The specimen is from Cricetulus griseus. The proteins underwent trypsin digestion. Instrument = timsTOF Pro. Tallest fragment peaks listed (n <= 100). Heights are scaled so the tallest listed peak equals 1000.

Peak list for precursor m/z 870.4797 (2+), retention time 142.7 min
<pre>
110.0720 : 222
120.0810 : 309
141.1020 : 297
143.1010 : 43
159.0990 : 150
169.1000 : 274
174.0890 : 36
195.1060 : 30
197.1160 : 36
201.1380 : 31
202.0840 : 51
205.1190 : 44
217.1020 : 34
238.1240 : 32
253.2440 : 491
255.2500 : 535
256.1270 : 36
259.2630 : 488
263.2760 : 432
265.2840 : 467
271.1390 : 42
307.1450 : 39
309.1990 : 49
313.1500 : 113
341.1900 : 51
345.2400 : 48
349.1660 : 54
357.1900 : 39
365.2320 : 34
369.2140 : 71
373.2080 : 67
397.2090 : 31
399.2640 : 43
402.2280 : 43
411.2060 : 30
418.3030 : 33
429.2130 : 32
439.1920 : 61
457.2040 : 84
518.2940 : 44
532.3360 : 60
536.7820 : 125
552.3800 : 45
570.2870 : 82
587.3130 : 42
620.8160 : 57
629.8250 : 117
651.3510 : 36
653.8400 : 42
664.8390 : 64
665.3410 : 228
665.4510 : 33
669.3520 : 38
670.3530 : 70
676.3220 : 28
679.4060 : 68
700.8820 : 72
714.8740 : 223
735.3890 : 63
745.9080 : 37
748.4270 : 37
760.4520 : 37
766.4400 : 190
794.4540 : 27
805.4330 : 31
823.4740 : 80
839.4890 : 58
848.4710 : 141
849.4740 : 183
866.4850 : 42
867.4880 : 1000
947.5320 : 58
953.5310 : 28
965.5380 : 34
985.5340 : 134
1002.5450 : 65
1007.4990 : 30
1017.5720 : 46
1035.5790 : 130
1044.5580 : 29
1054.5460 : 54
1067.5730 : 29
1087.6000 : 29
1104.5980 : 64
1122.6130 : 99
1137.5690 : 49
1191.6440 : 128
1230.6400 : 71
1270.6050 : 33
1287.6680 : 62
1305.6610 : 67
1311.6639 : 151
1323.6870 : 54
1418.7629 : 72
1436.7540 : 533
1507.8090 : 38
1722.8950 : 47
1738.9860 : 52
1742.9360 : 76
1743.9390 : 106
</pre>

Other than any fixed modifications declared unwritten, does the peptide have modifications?
Yes, a TMTpro tag on the N-terminus.

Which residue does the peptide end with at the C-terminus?
That is valine (V).

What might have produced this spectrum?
{"(tmtpro)-LNFSTPASSNIVSV": 0.99}

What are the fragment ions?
{"b5": 867.4880, "b11": 1436.7540, "imm(F)": 120.0810, "b4": 766.4400, "b5-H2O": 849.4740, "b7": 1035.5790, "b9-H2O": 1191.6440, "b8": 1122.6130, "int(PASSN)": 457.2040, "int(PASSNI)": 570.2870, "b11-H2O": 1418.7629, "b3": 679.4060, "b10-H2O": 1305.6610, "b8-H2O": 1104.5980, "b2": 532.3360, "a5": 839.4890, "b6-NH3": 947.5320, "b10": 1323.6870, "b7-H2O": 1017.5720, "y2": 205.1190, "y4-H2O": 399.2640, "b4-H2O": 748.4270, "int(PAS)": 256.1270, "b1": 418.3030}